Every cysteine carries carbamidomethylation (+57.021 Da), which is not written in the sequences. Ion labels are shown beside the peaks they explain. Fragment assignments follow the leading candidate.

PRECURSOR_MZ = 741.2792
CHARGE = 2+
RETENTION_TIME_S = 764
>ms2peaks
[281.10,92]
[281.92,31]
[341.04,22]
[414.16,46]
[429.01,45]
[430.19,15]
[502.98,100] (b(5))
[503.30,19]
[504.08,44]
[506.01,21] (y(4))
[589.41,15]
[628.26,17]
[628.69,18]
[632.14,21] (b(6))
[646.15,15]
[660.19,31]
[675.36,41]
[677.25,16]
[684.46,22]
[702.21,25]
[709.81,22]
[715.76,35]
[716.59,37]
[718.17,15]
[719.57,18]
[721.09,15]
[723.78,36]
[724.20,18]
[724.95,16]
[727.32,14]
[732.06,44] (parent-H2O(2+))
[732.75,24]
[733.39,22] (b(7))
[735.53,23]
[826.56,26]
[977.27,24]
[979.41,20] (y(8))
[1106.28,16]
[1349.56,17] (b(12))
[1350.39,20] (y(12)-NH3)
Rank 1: NTGTEETNEEDEN (strong)
Mods: none
Chemical formula: C55H84N16O32
Error: +0.1 ppm
Backbone bonds with an ion: 5 of 12
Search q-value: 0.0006
Organism: Mus musculus
Neutral mass: 1480.544 Da

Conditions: The sample analysed here came from Mus musculus. Experimental condition: material: retina. Cleaved with trypsin. The fragmentation method was CID, and the measurements were made on Orbitrap Eclipse. MS2 resolution: low (0.5 m/z tolerance).